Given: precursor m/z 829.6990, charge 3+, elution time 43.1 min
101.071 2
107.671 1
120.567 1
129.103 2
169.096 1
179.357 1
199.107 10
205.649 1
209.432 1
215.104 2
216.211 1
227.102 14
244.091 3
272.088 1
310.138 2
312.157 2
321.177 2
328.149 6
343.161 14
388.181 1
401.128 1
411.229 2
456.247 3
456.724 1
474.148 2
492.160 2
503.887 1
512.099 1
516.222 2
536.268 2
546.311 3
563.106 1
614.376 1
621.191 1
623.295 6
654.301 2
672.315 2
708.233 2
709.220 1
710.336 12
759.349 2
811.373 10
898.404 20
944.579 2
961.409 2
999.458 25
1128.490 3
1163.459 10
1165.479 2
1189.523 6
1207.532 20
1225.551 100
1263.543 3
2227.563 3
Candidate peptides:
* VDQLSESSDSDVPETSTSSSQSSK | 0.99
PTMs: none | Intensity explained: 85% | Observed mass: 2486.075 Da
Peak labels: y3 321.177; y5 536.268; y6 623.295; y6++ 312.157; y7 710.336; y8 811.373; y9 898.404; y10 999.458; y11 1128.490; y12 1225.551; b2 215.104; b3 343.161; b4 456.247; b6 672.315; b7 759.349; b9 961.409; b11 1163.459; y1-H2O 129.103; y12-H2O 1207.532; b6-H2O 654.301; int. PE-CO 199.107; int. PE 227.102; int. DQ 244.091; int. PET-H2O 310.138; int. PET 328.149; Q immonium 101.071

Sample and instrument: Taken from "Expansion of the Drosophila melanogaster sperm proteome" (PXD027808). Sampled organism(s): Drosophila melanogaster. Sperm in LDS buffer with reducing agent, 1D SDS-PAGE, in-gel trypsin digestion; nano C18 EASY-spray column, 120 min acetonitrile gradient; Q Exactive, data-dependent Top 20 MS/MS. Sample conditions: strain: w1118; material: sperm from seminal vesicles; time: 7 days old; medium: cornmeal medium. Proteins were proteolysed with trypsin. The spectra were recorded on Q Exactive.